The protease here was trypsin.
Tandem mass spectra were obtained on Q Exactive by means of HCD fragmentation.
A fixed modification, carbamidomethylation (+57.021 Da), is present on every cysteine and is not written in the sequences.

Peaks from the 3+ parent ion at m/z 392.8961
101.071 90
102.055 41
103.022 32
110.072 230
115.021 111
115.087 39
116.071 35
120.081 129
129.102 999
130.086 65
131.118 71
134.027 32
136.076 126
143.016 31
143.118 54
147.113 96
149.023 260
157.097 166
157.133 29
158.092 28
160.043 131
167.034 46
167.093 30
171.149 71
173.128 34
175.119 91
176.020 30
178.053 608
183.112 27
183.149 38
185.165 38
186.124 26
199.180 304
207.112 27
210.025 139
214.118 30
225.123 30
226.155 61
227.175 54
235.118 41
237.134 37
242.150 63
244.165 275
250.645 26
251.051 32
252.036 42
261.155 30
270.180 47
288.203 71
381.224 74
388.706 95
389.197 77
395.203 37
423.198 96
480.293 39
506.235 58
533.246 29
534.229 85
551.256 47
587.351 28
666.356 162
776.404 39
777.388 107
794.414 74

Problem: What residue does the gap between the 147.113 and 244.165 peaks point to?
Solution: For a gap of 97.052, the match is proline (P), with residue mass 97.053.

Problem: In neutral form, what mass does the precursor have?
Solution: (m/z − 1.00728) × 3 = 1175.666 Da.

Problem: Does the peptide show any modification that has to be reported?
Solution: None to report.

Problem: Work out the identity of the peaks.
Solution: 147.113 is y1, 244.165 is y2, 381.224 is y3, 480.293 is y4, 666.356 is y6, 794.414 is y7, 157.097 is b2, 270.180 is b3, 130.086 is y1-NH3, 226.155 is y2-H2O, 776.404 is y7-H2O, 777.388 is y7-NH3, 388.706 is y7-H2O^2+, 389.197 is y7-NH3^2+, 129.102 is a2, 199.180 is int II-CO, 227.175 is int II, 235.118 is int HP, 237.134 is int VH, 242.150 is int IQ, 423.198 is int GEVH, 101.071 is Imm-Q, 102.055 is Imm-E, 110.072 is Imm-H

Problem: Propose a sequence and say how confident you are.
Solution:
  GVIIQGEVHPK [0.99]